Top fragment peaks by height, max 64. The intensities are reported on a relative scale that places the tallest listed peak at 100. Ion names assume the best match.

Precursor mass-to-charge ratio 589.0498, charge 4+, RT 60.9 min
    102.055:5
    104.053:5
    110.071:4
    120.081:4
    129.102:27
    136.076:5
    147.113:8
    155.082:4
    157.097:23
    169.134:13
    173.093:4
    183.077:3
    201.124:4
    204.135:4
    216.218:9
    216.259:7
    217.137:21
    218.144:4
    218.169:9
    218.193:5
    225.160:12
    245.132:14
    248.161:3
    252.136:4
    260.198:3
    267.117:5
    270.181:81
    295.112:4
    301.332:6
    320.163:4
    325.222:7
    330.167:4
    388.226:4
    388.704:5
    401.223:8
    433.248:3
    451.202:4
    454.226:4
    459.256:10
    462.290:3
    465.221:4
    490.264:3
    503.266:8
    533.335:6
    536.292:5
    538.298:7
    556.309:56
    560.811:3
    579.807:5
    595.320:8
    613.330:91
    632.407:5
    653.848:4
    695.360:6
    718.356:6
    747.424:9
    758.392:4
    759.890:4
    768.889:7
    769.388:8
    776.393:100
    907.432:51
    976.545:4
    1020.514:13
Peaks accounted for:
147.113 y1 +K
503.266 y5
252.136 y5(2+)
718.356 y7 +TN
201.124 b2 +VT
560.811 b10(2+)
653.848 b12(2+) +GE
768.889 b14(2+) +TE
129.102 y1-H2O
465.221 y9-NH3(2+)
695.360 b13-H2O(2+)
759.890 b14-H2O(2+)
102.055 imm(E)
110.071 imm(H)
769.388 b14(2+) isotope
Match: VTDRVGIEHIGETEVTNPVGCK, strong
Molecular formula: C99H165N29O35S
Calculated mass: 2352.1744 Da
Mass error: -1.8 ppm
Intensity explained: 13%
Cleavages seen: 7 of 21
From protein: E3 SUMO-protein ligase RanBP2 (Ranbp2, Q9ERU9)
Protein positions: 2606-2627
Organism: Mus musculus
Observed mass: 2352.170 Da

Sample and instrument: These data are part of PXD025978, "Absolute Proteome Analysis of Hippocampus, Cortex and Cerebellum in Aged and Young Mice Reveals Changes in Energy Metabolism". The sample originates from Mus musculus. Proteolytic enzyme: trypsin. Fragmentation: HCD; instrument: Q Exactive HF.